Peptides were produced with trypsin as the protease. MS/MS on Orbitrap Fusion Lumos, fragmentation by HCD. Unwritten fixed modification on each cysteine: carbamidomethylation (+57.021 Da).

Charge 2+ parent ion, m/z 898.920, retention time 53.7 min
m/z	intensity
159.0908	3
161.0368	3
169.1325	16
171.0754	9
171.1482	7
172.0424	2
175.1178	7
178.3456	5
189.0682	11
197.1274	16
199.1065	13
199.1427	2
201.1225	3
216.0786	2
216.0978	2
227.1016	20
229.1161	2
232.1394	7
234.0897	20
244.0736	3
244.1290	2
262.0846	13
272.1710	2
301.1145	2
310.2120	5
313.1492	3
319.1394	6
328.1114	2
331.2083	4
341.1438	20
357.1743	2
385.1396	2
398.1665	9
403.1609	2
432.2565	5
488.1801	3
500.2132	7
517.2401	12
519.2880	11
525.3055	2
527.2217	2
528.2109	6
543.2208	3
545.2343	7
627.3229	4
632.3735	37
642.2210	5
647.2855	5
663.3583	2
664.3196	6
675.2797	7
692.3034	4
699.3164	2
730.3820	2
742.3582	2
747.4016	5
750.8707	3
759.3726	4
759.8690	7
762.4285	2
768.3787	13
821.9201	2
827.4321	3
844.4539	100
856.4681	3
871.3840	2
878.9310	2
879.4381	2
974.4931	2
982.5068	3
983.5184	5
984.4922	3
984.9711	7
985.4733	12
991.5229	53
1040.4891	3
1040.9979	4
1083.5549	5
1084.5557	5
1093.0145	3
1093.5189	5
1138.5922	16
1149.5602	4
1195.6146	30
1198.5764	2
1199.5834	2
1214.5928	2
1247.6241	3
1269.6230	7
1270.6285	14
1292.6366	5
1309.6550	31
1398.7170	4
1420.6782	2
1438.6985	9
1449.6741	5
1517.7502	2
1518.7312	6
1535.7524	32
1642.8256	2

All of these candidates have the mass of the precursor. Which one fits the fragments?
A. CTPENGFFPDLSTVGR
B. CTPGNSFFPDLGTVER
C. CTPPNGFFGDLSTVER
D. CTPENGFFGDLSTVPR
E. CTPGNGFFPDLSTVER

A, which is CTPENGFFPDLSTVGR.

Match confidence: 0.99
Explained peaks: 844.4539 -> y8 | 991.5229 -> y9 | 632.3735 -> y6 | 1535.7524 -> y14 | 1309.6550 -> y12 | 1195.6146 -> y11 | 234.0897 -> a2 | 341.1438 -> internal PEN | 227.1016 -> internal PE | 1138.5922 -> y10 | 768.3787 -> y14 2+ | 262.0846 -> b2 | 199.1065 -> internal TP | 519.2880 -> y5 | 1438.6985 -> y13 | 398.1665 -> internal PENG | 545.2343 -> internal PENGF | 759.8690 -> y14-NH3 2+ | 175.1178 -> y1 | 232.1394 -> y2 | 1518.7312 -> y14-NH3 | 319.1394 -> internal NGF | 747.4016 -> y7 | 432.2565 -> y4 | 642.2210 -> b6-NH3 | 1292.6366 -> y12-NH3 | 331.2083 -> y3 | 692.3034 -> internal PENGFF | 759.3726 -> y14-H2O 2+ | 827.4321 -> y8-NH3 | 201.1225 -> internal LS | 244.0736 -> b2-H2O | 488.1801 -> b4 | 1420.6782 -> y13-H2O | 1517.7502 -> y14-H2O | 974.4931 -> y9-NH3 | 301.1145 -> internal ENG